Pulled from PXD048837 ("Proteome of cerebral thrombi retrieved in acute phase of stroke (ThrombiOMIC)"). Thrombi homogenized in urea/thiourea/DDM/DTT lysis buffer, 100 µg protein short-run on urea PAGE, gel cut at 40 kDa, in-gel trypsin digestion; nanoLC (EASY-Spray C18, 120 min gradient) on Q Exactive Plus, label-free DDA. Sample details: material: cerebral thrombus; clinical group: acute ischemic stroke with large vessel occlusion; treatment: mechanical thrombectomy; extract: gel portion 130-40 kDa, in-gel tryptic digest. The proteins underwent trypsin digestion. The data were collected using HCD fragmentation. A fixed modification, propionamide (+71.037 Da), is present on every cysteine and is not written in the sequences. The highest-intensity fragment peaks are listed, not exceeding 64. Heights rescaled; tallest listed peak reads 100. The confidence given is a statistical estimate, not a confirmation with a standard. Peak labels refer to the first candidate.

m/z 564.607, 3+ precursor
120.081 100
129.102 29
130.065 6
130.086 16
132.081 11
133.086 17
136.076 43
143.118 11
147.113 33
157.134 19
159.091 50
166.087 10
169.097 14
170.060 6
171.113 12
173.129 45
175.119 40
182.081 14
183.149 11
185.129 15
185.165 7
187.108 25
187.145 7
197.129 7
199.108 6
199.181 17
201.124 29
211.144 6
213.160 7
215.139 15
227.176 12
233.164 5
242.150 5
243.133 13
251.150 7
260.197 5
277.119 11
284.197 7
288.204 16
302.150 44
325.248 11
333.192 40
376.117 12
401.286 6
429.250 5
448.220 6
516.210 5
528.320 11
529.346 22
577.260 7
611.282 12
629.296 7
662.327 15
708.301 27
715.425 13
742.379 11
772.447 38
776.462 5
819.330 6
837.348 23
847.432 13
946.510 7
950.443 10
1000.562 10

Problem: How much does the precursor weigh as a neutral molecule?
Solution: Subtract 1.00728 from the m/z and multiply the result by 3: 1690.799 Da.

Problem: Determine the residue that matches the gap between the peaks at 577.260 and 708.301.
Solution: The step is 131.041; methionine (M) has residue mass 131.040 and matches it.

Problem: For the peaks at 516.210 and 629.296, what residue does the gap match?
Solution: Spacing 113.086 -> leucine or isoleucine (L/I), residue mass 113.084.

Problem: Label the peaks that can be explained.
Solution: 147.113 = y1+ +K, 333.192 = y2+ +W, 448.220 = y3+ +D, 577.260 = y4+ +E, 708.301 = y5+ +M, 837.348 = y6+ +E, 516.210 = b5+, 629.296 = b6+ +L, 742.379 = b7+ +L, 129.102 = y1-H2O+, 130.086 = y1-NH3+, 819.330 = y6-H2O+, 611.282 = b6-H2O+, 376.117 = internal MED, 159.091 = imm(W)

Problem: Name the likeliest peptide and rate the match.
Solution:
1) MGPTELLIEMEDWK 0.99
Apparently also in the isolation window: TVFETLDIGWQLLR/3 at m/z 564.31, with 175.119 = y1+, 201.124 = b2+, 288.204 = y2+, 401.286 = y3+, 529.346 = y4+, 715.425 = y5+, 772.447 = y6+, 1000.562 = y8+